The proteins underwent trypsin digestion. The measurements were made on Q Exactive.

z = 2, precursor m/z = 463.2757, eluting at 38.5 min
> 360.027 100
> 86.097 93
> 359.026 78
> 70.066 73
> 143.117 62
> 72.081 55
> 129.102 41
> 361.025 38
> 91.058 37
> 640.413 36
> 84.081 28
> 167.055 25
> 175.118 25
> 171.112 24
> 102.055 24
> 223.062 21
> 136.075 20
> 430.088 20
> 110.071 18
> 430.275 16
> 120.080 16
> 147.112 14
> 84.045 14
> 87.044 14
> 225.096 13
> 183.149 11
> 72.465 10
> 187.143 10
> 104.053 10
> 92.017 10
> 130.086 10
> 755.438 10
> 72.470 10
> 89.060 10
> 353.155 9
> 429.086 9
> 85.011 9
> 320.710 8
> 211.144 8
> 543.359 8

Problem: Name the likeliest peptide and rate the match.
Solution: AVDPLLAAR
Chance of being right: 0.99
Also possible: none

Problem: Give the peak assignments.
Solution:
- P immonium, 70.066
- V immonium, 72.081
- L/I immonium, 86.097
- a2, 143.117
- b2, 171.112
- y1, 175.118
- y6^2, 320.710
- y4, 430.275
- y5, 543.359
- y6, 640.413
- y7, 755.438

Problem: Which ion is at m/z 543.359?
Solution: m/z 543.359 is labelled y5, which refers to the last 5 residues (LLAAR), charge 1+.